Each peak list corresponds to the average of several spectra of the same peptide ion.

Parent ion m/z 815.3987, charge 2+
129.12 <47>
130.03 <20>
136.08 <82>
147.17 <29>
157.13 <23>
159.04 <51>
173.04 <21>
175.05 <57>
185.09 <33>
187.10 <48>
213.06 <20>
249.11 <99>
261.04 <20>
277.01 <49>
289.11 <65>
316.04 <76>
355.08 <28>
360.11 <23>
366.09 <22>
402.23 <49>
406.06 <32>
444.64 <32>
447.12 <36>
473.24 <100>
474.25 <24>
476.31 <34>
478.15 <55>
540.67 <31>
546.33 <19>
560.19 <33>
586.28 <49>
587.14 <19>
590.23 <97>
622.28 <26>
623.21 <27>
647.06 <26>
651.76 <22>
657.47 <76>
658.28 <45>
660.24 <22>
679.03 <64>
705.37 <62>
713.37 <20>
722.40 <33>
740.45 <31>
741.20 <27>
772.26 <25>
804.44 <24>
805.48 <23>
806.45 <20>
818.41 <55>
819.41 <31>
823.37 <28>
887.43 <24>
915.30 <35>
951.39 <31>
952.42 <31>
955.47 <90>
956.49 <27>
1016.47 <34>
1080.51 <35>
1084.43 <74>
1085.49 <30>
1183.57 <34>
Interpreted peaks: 175.05: y1; 590.23: y5; 705.37: y6; 818.41: y7; 955.47: y8; 478.15: y8++; 1084.43: y9; 1183.57: y10; 722.40: y12++; 187.10: b2; 316.04: b3; 447.12: b4; 546.33: b5; 157.13: y1-H2O; 713.37: y12-H2O++; 159.04: a2; 819.41: y7 isotope; 956.49: y8 isotope; 1085.49: y9 isotope
ID: SVEMVEHIDSSIQR (confidence 0.99)
PTMs: none
Elemental formula: C67H112N20O25S
Calculated monoisotopic mass: 1628.7828 Da
Intensity explained: 36%
Bonds covered: 9 of 13
Residues whose order the peaks leave open: S1-V2, S10-Q13

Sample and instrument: In terms of species, the sample is from Zea mays. Note that fragmentation was by HCD. Low-resolution MS/MS; allow 0.5 m/z on fragment masses.